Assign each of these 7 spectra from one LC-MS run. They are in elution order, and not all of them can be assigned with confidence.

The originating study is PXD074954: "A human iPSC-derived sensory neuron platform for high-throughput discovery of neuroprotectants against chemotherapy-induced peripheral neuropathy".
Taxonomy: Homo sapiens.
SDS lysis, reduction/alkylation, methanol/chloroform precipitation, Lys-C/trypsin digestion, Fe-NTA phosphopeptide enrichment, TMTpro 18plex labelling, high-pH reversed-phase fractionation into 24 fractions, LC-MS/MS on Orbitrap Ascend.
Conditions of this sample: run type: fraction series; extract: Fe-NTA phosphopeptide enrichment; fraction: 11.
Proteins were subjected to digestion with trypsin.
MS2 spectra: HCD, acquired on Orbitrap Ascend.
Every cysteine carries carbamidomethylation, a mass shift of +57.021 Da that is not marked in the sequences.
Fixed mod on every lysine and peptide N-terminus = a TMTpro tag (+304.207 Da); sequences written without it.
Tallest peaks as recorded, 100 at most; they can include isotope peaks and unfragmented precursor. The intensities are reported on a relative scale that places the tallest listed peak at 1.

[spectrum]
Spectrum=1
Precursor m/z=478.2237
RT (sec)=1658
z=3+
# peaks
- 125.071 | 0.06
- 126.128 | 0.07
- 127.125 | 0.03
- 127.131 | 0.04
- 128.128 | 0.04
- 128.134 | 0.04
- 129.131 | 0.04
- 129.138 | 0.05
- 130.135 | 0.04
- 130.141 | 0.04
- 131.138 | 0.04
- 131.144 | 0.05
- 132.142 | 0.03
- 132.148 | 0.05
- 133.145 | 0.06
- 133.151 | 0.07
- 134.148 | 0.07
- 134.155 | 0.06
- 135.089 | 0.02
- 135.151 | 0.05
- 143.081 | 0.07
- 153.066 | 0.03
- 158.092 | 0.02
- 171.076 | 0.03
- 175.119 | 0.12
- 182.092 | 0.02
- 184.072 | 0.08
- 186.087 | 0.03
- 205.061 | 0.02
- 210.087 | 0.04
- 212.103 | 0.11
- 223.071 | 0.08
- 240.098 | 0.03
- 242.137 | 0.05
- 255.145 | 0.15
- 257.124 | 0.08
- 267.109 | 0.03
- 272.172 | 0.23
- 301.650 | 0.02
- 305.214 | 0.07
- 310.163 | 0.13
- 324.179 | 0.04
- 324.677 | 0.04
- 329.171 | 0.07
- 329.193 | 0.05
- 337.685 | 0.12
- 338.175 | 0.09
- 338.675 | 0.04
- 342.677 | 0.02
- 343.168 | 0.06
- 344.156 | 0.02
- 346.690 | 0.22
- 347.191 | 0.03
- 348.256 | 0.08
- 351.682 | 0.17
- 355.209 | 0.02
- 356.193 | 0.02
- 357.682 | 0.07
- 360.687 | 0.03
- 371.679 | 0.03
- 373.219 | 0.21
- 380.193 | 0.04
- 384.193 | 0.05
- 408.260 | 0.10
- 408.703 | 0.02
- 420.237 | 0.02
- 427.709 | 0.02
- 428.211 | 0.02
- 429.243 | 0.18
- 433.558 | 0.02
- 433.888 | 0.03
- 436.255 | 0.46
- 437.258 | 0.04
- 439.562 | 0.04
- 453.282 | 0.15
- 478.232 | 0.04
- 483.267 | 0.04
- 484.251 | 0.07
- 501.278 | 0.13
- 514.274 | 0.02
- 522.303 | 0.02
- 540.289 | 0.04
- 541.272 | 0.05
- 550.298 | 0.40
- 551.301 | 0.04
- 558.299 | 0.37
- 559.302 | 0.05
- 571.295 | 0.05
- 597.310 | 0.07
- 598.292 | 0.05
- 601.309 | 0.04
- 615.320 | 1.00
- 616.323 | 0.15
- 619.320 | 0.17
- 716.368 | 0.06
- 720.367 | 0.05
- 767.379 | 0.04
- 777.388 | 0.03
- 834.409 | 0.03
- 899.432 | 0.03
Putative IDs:
1. MNS(ph)TGGQTPR (99%)
Error: -0.7 ppm; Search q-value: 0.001; Protein: Protein IWS1 homolog (IWS1, Q96ST2); Order not shown by the fragments: none
Interpreted peaks: 126.13 -> reporter ion, 127.13 -> reporter ion, 127.13 -> reporter ion, 128.13 -> reporter ion, 128.13 -> reporter ion, 129.13 -> reporter ion, 129.14 -> reporter ion, 130.14 -> reporter ion, 130.14 -> reporter ion, 131.14 -> reporter ion, 131.14 -> reporter ion, 132.14 -> reporter ion, 132.15 -> reporter ion, 133.15 -> reporter ion, 133.15 -> reporter ion, 134.15 -> reporter ion, 134.16 -> reporter ion, 135.15 -> reporter ion, 158.09 -> y1-NH3, 175.12 -> y1, 186.09 -> GQ internal, 242.14 -> y4-H2O²⁺, 255.15 -> y2-NH3, 272.17 -> y2, 305.21 -> tag ion, 344.16 -> TGGQ internal, 355.21 -> y3-H2O, 356.19 -> y3-NH3, 373.22 -> y3, 408.26 -> a1, 436.26 -> b1, 437.26 -> b1+i, 483.27 -> y4-H2O, 484.25 -> y4-NH3, 501.28 -> y4, 522.30 -> a2, 540.29 -> y5-H2O, 541.27 -> y5-NH3, 550.30 -> b2, 551.30 -> b2+i, 558.30 -> y5, 559.30 -> y5+i, 597.31 -> y6-H2O, 598.29 -> y6-NH3, 615.32 -> y6, 616.32 -> y6+i, 619.32 -> b3-H3PO4, 716.37 -> y7, 720.37 -> b4-H3PO4, 777.39 -> b5-H3PO4, 834.41 -> b6-H3PO4, 899.43 -> y9-H3PO4

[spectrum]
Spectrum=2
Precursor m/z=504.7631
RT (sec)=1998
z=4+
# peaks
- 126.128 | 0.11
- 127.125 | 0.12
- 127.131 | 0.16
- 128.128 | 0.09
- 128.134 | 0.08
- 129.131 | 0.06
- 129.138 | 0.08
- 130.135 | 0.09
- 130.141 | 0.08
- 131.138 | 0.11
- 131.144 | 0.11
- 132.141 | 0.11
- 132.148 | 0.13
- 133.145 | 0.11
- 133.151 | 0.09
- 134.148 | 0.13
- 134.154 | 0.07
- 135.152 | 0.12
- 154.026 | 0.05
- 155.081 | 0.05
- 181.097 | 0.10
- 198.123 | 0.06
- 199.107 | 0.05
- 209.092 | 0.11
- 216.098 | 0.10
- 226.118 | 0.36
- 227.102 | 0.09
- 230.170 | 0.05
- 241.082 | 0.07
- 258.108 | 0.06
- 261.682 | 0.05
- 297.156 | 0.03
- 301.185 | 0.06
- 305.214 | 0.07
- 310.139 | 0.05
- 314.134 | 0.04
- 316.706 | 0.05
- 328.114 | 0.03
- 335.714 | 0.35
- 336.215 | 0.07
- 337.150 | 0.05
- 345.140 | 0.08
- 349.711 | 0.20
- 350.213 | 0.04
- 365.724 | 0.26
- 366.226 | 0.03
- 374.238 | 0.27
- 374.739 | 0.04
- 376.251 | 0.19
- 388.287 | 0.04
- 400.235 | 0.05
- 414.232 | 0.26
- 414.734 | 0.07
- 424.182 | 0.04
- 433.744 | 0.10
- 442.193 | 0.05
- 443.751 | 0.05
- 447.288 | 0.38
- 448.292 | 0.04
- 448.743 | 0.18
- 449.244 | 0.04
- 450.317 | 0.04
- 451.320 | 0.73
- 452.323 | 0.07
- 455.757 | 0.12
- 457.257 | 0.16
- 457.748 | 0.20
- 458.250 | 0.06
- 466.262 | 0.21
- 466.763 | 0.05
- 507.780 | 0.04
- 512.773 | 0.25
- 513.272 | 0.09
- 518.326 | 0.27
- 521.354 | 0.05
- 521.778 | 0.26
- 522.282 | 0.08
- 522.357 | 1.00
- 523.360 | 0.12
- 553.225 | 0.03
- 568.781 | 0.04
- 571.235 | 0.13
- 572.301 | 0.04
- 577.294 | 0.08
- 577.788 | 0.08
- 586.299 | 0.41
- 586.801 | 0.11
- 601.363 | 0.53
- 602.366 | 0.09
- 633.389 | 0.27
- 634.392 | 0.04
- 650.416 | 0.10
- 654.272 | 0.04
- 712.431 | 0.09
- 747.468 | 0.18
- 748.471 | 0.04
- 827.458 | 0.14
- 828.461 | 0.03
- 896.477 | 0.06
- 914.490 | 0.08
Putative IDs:
1. AAAT(ph)PESQEPQAK (99%)
Error: +0.6 ppm; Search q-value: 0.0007; Protein: MARCKS-related protein (MARCKSL1, P49006); Order not shown by the fragments: T4-E9
Interpreted peaks: 126.13 -> reporter ion, 127.13 -> reporter ion, 127.13 -> reporter ion, 128.13 -> reporter ion, 128.13 -> reporter ion, 129.13 -> reporter ion, 129.14 -> reporter ion, 130.14 -> reporter ion, 130.14 -> reporter ion, 131.14 -> reporter ion, 131.14 -> reporter ion, 132.14 -> reporter ion, 132.15 -> reporter ion, 133.15 -> reporter ion, 133.15 -> reporter ion, 134.15 -> reporter ion, 134.15 -> reporter ion, 135.15 -> reporter ion, 198.12 -> PQ-CO internal, 199.11 -> PE-CO internal, 209.09 -> PE-H2O internal, 216.10 -> SQ internal, 226.12 -> PQ internal, 227.10 -> PE internal, 258.11 -> QE internal, 261.68 -> y2²⁺, 297.16 -> PQA internal, 305.21 -> tag ion, 314.13 -> PES internal, 345.14 -> ESQ internal, 365.72 -> y4-NH3²⁺, 366.23 -> y4-NH3²⁺+i, 374.24 -> y4²⁺, 374.74 -> y4²⁺+i, 376.25 -> b1, 442.19 -> PESQ internal, 447.29 -> b2, 448.29 -> b2+i, 451.32 -> y1, 452.32 -> y1+i, 518.33 -> b3, 522.36 -> y2, 523.36 -> y2+i, 571.24 -> PESQE internal, 601.36 -> b4-H3PO4, 602.37 -> b4-H3PO4+i, 633.39 -> y3-NH3, 634.39 -> y3-NH3+i, 650.42 -> y3, 747.47 -> y4, 748.47 -> y4+i, 827.46 -> b6-H3PO4, 828.46 -> b6-H3PO4+i, 914.49 -> b7-H3PO4

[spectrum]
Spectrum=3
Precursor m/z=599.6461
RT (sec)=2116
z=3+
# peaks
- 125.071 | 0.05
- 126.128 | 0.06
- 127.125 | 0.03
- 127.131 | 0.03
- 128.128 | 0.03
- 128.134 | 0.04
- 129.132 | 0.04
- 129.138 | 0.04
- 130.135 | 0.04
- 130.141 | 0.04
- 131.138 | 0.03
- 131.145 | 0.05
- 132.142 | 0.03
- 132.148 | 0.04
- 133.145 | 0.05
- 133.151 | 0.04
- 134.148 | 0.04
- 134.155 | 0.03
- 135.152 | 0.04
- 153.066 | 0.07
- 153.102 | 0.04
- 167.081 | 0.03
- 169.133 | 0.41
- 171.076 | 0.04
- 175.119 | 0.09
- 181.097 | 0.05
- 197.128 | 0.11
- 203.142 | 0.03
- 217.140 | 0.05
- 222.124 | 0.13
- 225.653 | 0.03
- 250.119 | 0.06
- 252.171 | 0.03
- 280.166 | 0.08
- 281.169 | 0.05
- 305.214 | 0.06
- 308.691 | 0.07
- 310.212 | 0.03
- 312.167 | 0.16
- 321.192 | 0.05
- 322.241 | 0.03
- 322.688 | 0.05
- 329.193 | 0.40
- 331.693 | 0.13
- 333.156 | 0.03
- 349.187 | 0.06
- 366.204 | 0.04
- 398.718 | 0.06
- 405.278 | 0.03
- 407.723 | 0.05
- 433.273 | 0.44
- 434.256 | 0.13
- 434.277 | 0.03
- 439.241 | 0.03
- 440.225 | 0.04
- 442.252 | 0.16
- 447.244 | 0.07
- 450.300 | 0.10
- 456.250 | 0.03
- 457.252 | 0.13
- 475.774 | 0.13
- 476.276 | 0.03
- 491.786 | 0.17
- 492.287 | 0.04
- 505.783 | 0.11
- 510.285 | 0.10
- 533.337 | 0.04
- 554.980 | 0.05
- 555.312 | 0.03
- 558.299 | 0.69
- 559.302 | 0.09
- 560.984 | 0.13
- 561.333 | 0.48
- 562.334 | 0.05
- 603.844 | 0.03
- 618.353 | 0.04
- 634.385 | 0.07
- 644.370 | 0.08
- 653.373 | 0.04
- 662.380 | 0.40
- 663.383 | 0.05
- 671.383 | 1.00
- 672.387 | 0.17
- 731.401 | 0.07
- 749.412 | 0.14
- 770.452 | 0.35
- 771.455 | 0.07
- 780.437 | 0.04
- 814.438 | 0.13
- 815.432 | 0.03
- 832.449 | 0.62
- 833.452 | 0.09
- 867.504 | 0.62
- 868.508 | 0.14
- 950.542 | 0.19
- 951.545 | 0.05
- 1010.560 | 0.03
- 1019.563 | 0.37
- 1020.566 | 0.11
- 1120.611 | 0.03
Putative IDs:
1. QQTST(ph)PVLTQPGR (99%)
Error: +0.6 ppm; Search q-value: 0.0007; Protein: Rho GTPase-activating protein 21 (ARHGAP21, Q5T5U3); Order not shown by the fragments: P11-G12
Interpreted peaks: 126.13 -> reporter ion, 127.13 -> reporter ion, 127.13 -> reporter ion, 128.13 -> reporter ion, 128.13 -> reporter ion, 129.13 -> reporter ion, 129.14 -> reporter ion, 130.14 -> reporter ion, 130.14 -> reporter ion, 131.14 -> reporter ion, 131.15 -> reporter ion, 132.14 -> reporter ion, 132.15 -> reporter ion, 133.15 -> reporter ion, 133.15 -> reporter ion, 134.15 -> reporter ion, 134.16 -> reporter ion, 135.15 -> reporter ion, 169.13 -> PV-CO internal, 175.12 -> y1, 197.13 -> PV internal, 305.21 -> tag ion, 310.21 -> PVL internal, 312.17 -> y3-NH3, 329.19 -> y3, 405.28 -> a1, 433.27 -> b1, 434.26 -> y8²⁺, 434.28 -> b1+i, 439.24 -> y4-H2O, 440.23 -> y4-NH3, 457.25 -> y4, 475.77 -> y9-H3PO4²⁺, 476.28 -> y9-H3PO4²⁺+i, 533.34 -> a2, 558.30 -> y5, 559.30 -> y5+i, 561.33 -> b2, 562.33 -> b2+i, 634.39 -> a3, 644.37 -> b3-H2O, 653.37 -> y6-H2O, 662.38 -> b3, 663.38 -> b3+i, 671.38 -> y6, 672.39 -> y6+i, 731.40 -> b4-H2O, 749.41 -> b4, 770.45 -> y7, 771.46 -> y7+i, 832.45 -> b5-H3PO4, 833.45 -> b5-H3PO4+i, 867.50 -> y8, 868.51 -> y8+i, 950.54 -> y9-H3PO4, 951.55 -> y9-H3PO4+i

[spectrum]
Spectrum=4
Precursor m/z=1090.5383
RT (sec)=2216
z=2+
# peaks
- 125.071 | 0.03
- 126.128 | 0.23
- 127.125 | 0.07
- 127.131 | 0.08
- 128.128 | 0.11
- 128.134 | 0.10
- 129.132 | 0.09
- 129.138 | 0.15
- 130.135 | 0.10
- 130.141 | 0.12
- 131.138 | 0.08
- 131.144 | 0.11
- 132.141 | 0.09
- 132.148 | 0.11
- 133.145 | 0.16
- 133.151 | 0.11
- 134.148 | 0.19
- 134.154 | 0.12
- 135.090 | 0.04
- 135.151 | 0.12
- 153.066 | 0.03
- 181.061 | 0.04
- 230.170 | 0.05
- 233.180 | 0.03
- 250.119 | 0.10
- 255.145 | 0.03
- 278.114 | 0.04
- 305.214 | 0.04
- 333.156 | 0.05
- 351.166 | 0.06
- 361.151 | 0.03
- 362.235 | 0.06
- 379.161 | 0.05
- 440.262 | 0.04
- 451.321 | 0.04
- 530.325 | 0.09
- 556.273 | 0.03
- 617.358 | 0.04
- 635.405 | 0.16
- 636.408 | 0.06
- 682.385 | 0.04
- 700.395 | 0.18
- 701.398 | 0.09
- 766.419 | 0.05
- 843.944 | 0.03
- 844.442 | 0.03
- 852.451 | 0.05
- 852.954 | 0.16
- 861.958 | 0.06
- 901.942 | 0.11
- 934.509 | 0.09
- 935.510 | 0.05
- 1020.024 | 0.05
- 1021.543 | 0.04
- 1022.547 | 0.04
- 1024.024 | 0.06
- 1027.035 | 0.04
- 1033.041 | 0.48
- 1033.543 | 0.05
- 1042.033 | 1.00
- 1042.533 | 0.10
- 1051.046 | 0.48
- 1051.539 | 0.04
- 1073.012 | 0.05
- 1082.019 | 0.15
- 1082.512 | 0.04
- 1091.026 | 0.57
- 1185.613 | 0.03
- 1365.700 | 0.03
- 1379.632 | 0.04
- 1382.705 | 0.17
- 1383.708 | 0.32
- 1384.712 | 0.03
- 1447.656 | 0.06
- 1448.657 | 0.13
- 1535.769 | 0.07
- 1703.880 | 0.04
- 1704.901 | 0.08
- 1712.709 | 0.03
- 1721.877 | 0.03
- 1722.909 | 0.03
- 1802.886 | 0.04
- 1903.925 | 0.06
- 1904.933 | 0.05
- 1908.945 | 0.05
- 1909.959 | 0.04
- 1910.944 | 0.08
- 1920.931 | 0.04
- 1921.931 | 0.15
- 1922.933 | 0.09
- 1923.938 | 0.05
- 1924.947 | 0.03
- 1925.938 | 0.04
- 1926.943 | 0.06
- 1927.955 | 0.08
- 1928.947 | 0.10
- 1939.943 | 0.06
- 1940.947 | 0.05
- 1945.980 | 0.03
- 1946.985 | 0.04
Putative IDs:
1. GPAST(ph)PTYSPAPTQPAPR (98%)
Error: -0.7 ppm; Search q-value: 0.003; Protein: Coiled-coil and C2 domain-containing protein 1A (CC2D1A, Q6P1N0); Order not shown by the fragments: P2-A3, P6-Y8, P10-A11, P12-Q14, P15-R18
Interpreted peaks: 126.13 -> reporter ion, 127.13 -> reporter ion, 127.13 -> reporter ion, 128.13 -> reporter ion, 128.13 -> reporter ion, 129.13 -> reporter ion, 129.14 -> reporter ion, 130.14 -> reporter ion, 130.14 -> reporter ion, 131.14 -> reporter ion, 131.14 -> reporter ion, 132.14 -> reporter ion, 132.15 -> reporter ion, 133.15 -> reporter ion, 133.15 -> reporter ion, 134.15 -> reporter ion, 134.15 -> reporter ion, 135.15 -> reporter ion, 255.15 -> y2-NH3, 305.21 -> tag ion, 362.24 -> b1, 440.26 -> y4, 530.33 -> b3, 617.36 -> b4, 700.40 -> b5-H3PO4, 701.40 -> b5-H3PO4+i, 766.42 -> y7, 934.51 -> y9, 935.51 -> y9+i, 1021.54 -> y10, 1022.55 -> y10+i, 1082.02 -> parent-NH3²⁺, 1082.51 -> parent-NH3²⁺+i, 1382.71 -> y13

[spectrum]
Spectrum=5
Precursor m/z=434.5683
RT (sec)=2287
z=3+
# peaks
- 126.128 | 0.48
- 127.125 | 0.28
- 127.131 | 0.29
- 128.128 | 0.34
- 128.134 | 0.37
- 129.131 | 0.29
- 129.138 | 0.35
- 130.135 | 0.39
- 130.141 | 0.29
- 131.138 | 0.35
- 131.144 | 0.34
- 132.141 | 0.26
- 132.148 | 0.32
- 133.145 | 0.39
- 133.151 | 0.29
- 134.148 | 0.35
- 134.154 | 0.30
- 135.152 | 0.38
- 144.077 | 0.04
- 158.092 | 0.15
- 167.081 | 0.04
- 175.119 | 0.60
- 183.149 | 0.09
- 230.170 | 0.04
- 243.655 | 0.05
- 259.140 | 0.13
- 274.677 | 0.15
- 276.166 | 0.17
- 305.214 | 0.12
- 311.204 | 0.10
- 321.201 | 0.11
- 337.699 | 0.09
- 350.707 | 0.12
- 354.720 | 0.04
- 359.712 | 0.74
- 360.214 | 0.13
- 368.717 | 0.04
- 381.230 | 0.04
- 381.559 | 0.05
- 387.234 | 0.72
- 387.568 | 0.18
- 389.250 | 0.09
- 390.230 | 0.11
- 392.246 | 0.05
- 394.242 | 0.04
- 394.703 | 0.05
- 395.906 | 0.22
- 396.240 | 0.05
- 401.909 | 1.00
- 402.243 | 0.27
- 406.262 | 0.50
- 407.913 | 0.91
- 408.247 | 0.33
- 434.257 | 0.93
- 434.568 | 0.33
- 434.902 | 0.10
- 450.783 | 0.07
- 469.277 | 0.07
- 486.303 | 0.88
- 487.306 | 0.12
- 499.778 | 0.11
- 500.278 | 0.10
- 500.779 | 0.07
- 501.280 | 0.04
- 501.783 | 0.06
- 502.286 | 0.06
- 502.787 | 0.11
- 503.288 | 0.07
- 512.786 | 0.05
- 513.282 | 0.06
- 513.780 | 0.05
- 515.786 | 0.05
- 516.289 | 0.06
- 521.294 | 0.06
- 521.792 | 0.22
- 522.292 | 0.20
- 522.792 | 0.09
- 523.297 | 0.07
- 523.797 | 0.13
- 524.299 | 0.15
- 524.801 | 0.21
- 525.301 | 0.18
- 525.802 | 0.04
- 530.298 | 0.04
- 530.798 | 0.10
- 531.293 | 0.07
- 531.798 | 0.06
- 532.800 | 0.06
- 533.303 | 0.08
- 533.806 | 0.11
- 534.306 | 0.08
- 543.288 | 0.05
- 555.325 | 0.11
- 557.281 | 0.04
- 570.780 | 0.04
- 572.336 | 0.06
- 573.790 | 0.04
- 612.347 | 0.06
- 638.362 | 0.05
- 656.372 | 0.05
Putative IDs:
1. SRTS(ph)PITR (95%)
Error: +0.4 ppm; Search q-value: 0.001; Protein: Serine/arginine repetitive matrix protein 2 (SRRM2, Q9UQ35); Order not shown by the fragments: T3-S4
Interpreted peaks: 126.13 -> reporter ion, 127.13 -> reporter ion, 127.13 -> reporter ion, 128.13 -> reporter ion, 128.13 -> reporter ion, 129.13 -> reporter ion, 129.14 -> reporter ion, 130.14 -> reporter ion, 130.14 -> reporter ion, 131.14 -> reporter ion, 131.14 -> reporter ion, 132.14 -> reporter ion, 132.15 -> reporter ion, 133.15 -> reporter ion, 133.15 -> reporter ion, 134.15 -> reporter ion, 134.15 -> reporter ion, 135.15 -> reporter ion, 158.09 -> y1-NH3, 175.12 -> y1, 243.66 -> y4²⁺, 259.14 -> y2-NH3, 274.68 -> b2²⁺, 276.17 -> y2, 305.21 -> tag ion, 359.71 -> b4-H3PO4²⁺, 360.21 -> b4-H3PO4²⁺+i, 389.25 -> y3, 392.25 -> b1, 401.91 -> parent-H3PO4³⁺, 402.24 -> parent-H3PO4³⁺+i, 434.57 -> parent³⁺, 434.90 -> parent³⁺+i, 469.28 -> y4-NH3, 486.30 -> y4, 487.31 -> y4+i, 555.33 -> y5-H3PO4, 656.37 -> y6-H3PO4

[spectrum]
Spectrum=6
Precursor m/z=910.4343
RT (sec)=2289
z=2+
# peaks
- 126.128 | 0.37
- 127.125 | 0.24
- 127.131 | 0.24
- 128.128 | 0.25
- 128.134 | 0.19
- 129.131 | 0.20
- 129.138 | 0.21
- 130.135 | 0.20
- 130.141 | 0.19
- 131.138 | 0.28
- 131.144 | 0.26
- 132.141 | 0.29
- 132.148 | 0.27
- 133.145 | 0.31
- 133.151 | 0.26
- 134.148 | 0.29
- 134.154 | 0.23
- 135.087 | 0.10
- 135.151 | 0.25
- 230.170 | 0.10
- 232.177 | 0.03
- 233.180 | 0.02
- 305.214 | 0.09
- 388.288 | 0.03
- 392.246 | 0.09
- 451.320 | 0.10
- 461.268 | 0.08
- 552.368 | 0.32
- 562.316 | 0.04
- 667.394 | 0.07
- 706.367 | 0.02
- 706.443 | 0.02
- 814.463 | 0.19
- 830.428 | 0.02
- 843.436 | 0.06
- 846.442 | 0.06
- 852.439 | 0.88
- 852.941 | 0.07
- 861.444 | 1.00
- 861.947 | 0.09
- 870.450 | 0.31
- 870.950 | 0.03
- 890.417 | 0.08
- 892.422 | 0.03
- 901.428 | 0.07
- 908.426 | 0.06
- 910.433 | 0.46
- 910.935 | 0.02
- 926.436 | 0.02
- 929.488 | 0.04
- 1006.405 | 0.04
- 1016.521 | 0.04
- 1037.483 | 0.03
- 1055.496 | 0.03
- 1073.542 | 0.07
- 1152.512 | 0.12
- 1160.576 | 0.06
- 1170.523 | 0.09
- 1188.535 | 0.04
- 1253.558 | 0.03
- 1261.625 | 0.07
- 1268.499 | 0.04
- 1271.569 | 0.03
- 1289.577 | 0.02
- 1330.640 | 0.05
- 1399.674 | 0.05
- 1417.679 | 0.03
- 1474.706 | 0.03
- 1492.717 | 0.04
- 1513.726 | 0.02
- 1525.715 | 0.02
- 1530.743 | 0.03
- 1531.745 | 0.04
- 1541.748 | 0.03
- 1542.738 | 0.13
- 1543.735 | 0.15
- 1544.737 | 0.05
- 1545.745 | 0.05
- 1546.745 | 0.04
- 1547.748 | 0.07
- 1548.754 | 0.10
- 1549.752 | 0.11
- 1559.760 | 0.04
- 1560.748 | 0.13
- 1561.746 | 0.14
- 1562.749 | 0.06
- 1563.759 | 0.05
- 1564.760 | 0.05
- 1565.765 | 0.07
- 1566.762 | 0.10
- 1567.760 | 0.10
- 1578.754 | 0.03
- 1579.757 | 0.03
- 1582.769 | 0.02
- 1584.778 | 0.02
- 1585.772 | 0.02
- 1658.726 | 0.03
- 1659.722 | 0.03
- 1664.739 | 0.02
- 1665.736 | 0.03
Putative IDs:
1. SS(ph)TSGSDFDTK (70%)
2. SST(ph)SGSDFDTK (25%)
The doubt is over which residue is modified.
Protein: Transcriptional regulator ATRX (ATRX, P46100)
Interpreted peaks for the first candidate: 126.13 -> reporter ion, 127.13 -> reporter ion, 127.13 -> reporter ion, 128.13 -> reporter ion, 128.13 -> reporter ion, 129.13 -> reporter ion, 129.14 -> reporter ion, 130.14 -> reporter ion, 130.14 -> reporter ion, 131.14 -> reporter ion, 131.14 -> reporter ion, 132.14 -> reporter ion, 132.15 -> reporter ion, 133.15 -> reporter ion, 133.15 -> reporter ion, 134.15 -> reporter ion, 134.15 -> reporter ion, 135.15 -> reporter ion, 305.21 -> tag ion, 392.25 -> b1, 451.32 -> y1, 461.27 -> b2-H3PO4, 552.37 -> y2, 562.32 -> b3-H3PO4, 667.39 -> y3, 706.37 -> b5-H3PO4, 814.46 -> y4, 861.44 -> parent-H3PO4²⁺, 861.95 -> parent-H3PO4²⁺+i, 901.43 -> parent-H2O²⁺, 908.43 -> b7-H3PO4, 910.43 -> parent²⁺, 910.94 -> parent²⁺+i, 929.49 -> y5, 1006.41 -> b7, 1016.52 -> y6, 1055.50 -> b8-H3PO4, 1073.54 -> y7, 1160.58 -> y8, 1170.52 -> b9-H3PO4, 1261.63 -> y9, 1268.50 -> b9, 1271.57 -> b10-H3PO4, 1330.64 -> y10-H3PO4

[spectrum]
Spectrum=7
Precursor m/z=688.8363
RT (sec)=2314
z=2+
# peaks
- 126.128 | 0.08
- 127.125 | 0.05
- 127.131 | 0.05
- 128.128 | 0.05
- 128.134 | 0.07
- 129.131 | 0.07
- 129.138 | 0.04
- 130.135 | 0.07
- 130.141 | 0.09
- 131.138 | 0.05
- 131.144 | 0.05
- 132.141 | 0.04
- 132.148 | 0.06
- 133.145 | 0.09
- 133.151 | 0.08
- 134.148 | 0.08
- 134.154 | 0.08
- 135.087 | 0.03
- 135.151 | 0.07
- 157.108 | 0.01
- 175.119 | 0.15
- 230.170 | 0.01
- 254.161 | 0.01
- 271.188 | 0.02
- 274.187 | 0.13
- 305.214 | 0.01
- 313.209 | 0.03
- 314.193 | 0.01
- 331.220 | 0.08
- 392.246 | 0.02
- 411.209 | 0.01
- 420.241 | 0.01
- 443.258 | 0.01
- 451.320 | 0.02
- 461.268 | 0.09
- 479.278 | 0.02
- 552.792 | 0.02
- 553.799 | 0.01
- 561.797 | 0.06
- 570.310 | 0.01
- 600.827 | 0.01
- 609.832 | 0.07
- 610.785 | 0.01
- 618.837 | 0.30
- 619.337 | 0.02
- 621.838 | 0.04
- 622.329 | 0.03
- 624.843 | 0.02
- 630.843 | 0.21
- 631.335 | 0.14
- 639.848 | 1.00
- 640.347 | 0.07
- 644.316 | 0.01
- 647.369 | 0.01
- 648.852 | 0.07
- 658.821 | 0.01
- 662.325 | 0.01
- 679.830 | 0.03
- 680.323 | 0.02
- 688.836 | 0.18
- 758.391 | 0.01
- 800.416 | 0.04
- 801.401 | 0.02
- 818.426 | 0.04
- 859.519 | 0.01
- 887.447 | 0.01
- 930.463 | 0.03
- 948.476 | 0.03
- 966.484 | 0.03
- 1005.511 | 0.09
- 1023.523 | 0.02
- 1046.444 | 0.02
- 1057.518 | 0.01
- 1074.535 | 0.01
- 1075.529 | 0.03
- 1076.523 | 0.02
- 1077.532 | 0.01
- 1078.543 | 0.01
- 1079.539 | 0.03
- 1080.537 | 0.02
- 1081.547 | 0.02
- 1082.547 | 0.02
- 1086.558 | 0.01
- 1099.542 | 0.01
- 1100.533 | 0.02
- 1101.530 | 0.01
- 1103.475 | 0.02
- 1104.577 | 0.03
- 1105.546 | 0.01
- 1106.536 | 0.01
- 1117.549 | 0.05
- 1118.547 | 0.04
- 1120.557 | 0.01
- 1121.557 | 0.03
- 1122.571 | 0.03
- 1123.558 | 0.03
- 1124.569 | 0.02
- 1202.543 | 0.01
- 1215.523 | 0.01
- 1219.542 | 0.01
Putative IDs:
1. SS(ph)PAFGDRR (95%)
Error: +0.7 ppm; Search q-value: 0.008; Protein: Delta-aminolevulinic acid dehydratase (ALAD, P13716); Order not shown by the fragments: P3-D7
Interpreted peaks: 126.13 -> reporter ion, 127.13 -> reporter ion, 127.13 -> reporter ion, 128.13 -> reporter ion, 128.13 -> reporter ion, 129.13 -> reporter ion, 129.14 -> reporter ion, 130.14 -> reporter ion, 130.14 -> reporter ion, 131.14 -> reporter ion, 131.14 -> reporter ion, 132.14 -> reporter ion, 132.15 -> reporter ion, 133.15 -> reporter ion, 133.15 -> reporter ion, 134.15 -> reporter ion, 134.15 -> reporter ion, 135.15 -> reporter ion, 157.11 -> y1-H2O, 175.12 -> y1, 305.21 -> tag ion, 313.21 -> y2-H2O, 314.19 -> y2-NH3, 331.22 -> y2, 392.25 -> b1, 461.27 -> b2-H3PO4, 552.79 -> b8-H3PO4²⁺, 639.85 -> parent-H3PO4²⁺, 640.35 -> parent-H3PO4²⁺+i, 644.32 -> PAFGDR internal, 679.83 -> parent-H2O²⁺, 680.32 -> parent-NH3²⁺, 688.84 -> parent²⁺, 800.42 -> y7-H2O, 801.40 -> y7-NH3, 818.43 -> y7, 887.45 -> y8-H3PO4, 948.48 -> b7-H3PO4, 1046.44 -> b7, 1104.58 -> b8-H3PO4, 1202.54 -> b8